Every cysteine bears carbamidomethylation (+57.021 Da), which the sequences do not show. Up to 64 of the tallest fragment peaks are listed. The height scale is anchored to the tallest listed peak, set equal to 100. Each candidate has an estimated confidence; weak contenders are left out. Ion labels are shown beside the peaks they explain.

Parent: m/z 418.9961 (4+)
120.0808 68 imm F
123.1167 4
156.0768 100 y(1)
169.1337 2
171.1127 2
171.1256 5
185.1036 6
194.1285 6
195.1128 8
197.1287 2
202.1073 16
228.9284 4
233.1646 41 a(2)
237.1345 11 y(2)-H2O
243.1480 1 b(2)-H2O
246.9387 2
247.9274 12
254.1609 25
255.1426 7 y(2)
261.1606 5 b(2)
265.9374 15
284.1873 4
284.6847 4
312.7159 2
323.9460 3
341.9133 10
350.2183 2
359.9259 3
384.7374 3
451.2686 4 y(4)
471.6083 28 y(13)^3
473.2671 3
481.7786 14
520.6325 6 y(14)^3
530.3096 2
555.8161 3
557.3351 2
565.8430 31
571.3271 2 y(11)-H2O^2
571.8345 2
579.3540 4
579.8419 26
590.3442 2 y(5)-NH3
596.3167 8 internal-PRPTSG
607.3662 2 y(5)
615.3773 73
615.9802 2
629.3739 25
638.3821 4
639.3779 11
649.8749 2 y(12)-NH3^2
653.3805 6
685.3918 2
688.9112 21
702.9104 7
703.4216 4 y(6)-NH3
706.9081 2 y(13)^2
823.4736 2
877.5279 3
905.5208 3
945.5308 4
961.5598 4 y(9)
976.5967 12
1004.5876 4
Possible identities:
- IFPRPTSGPLRPVVH: firm
Modifications: none | Monoisotopic mass: 1671.9573 Da | Mass error: -1.2 ppm | Cleavages seen: 7 of 14 | Precursor neutral mass: 1671.955 Da | Termini: one end was not made by the enzyme

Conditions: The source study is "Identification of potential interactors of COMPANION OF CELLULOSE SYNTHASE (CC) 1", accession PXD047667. Organism of origin: Arabidopsis thaliana. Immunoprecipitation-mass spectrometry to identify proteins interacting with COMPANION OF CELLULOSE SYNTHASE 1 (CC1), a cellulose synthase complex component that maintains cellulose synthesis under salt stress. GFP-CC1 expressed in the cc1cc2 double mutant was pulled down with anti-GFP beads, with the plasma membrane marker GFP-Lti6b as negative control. 10-day liquid-grown seedlings; microsomal fraction, GFP-Trap agarose immunoprecipitation, on-bead trypsin digestion, C18 desalting; LC-MS/MS on Q Exactive HF. Sample conditions: material: seedlings; time: 10 days growth; medium: liquid half-strength Murashige and Skoog with 1% sucrose; extract: microsomal fraction, anti-GFP immunoprecipitation. Protein digestion was performed with trypsin. Instrument: Q Exactive HF; fragmentation: HCD.